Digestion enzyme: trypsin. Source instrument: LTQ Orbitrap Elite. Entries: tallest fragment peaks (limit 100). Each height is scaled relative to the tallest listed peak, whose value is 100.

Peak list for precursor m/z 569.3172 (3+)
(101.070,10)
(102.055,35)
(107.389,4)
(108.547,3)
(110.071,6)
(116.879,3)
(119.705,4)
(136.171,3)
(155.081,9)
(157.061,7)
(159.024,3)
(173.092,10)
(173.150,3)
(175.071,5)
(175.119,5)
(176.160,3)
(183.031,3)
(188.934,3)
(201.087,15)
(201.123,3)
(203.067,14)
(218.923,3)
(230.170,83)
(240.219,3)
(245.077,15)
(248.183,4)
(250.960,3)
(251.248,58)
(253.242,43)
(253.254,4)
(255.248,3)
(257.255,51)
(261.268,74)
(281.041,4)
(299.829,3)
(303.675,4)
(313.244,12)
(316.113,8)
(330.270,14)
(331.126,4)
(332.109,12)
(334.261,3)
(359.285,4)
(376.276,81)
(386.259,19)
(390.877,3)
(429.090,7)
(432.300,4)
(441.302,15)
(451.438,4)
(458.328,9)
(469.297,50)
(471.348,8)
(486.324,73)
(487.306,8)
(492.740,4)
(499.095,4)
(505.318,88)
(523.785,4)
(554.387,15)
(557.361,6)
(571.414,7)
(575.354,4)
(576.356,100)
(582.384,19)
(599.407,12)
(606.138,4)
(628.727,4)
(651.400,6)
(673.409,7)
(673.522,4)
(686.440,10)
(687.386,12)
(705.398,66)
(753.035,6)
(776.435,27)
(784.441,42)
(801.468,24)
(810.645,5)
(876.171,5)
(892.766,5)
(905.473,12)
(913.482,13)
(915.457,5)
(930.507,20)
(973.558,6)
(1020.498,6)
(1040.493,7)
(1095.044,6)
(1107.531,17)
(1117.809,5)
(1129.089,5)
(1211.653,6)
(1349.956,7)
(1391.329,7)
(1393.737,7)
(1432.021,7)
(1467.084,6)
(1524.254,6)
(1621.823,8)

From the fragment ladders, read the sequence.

From precursor m/z 569.3172 and charge 3+, the neutral mass comes to 1704.930 Da.

Beginning at water plus a proton (19.018), read the y ions from the C-terminus:
y1 376.276: +357.258 = K(+229.16)
y2 505.318: +129.042 = E
y3 576.356: +71.038 = A
y4 705.398: +129.042 = E
y5 776.435: +71.037 = A
y6 905.473: +129.038 = E
y7 1020.498: +115.025 = D
y8 1107.531: +87.033 = S
Final y -> MH+: 598.41 = an open gap

Beginning at a proton (1.007), read the b ions from the N-terminus:
b2 486.324: +485.317 = perhaps K(+229.16) + Q (order unknown)
b3 599.407: +113.083 = L/I
b4 686.440: +87.033 = S
b5 801.468: +115.028 = D
b6 930.507: +129.039 = E

Putting the steps together: [485.317]LSDEAEAEK(tmt). This is not a full sequence. I and L are not distinguished.

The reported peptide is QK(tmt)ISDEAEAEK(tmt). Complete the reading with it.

QK(tmt) accounts for the 485.317 gap (calc. 485.316).
Whole peptide: calculated 1704.930 Da, measured 1704.930.

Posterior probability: 0.99
Explained peaks:
- 376.276: y1+
- 505.318: y2+
- 576.356: y3+
- 705.398: y4+
- 776.435: y5+
- 905.473: y6+
- 1020.498: y7+
- 1107.531: y8+
- 486.324: b2+
- 599.407: b3+
- 686.440: b4+
- 801.468: b5+
- 930.507: b6+
- 487.306: y2-H2O+
- 687.386: y4-H2O+
- 469.297: b2-NH3+
- 582.384: b3-NH3+
- 784.441: b5-NH3+
- 913.482: b6-NH3+
- 101.070: a1+
- 458.328: a2+
- 571.414: a3+
- 173.092: int. EA-CO
- 175.071: int. SD-CO
- 201.087: int. EA
- 201.123: int. IS
- 203.067: int. SD
- 245.077: int. DE
- 316.113: int. DEA
- 332.109: int. SDE
- 471.348: int. K(tmt)I
- 673.409: int. K(tmt)ISD
- 102.055: immonium E
- 230.170: whole tag